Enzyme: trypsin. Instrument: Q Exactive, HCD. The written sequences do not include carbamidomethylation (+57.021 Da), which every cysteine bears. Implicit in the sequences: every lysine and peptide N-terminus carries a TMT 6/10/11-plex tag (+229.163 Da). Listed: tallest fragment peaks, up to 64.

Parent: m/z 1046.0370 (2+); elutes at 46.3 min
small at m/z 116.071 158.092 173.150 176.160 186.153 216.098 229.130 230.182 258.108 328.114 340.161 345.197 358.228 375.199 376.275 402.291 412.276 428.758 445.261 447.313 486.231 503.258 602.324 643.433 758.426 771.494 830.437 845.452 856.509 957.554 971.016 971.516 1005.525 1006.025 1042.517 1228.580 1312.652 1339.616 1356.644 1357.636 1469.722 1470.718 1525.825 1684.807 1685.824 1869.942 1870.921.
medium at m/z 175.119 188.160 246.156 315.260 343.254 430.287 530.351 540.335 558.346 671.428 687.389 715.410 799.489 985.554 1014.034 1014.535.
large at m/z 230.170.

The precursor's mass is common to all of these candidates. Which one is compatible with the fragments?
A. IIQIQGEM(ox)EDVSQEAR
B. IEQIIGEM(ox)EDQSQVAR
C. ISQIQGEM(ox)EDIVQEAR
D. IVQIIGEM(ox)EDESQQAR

Option C, ISQIQGEM(ox)EDIVQEAR. b and y ions matched to peaks: 5 for A, 3 for B, 14 for C and 3 for D.

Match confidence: 0.99
Identified fragments: [(230.170, "intact tag"), (1014.535, "precursor-CH4SO++ iso1"), (558.346, "b3"), (343.254, "b1"), (715.410, "y6"), (246.156, "y2"), (1014.034, "precursor-CH4SO++"), (315.260, "a1"), (430.287, "b2"), (175.119, "y1"), (799.489, "b5"), (671.428, "b4"), (530.351, "a3"), (985.554, "b7"), (540.335, "b3-H2O"), (643.433, "a4"), (1228.580, "y11-CH4SO"), (830.437, "y7"), (158.092, "y1-NH3"), (1685.824, "y15-CH4SO iso1"), (412.276, "b2-H2O"), (1312.652, "b10-CH4SO"), (856.509, "b6"), (1684.807, "y15-CH4SO"), (503.258, "y4"), (1042.517, "y9-CH4SO"), (1470.718, "y13-CH4SO iso1"), (1469.722, "y13-CH4SO"), (602.324, "y5"), (229.130, "y2-NH3"), (402.291, "a2"), (771.494, "a5"), (216.098, "SQ internal"), (486.231, "y4-NH3"), (957.554, "a7"), (258.108, "QE internal"), (1356.644, "y12-CH4SO"), (375.199, "y3")]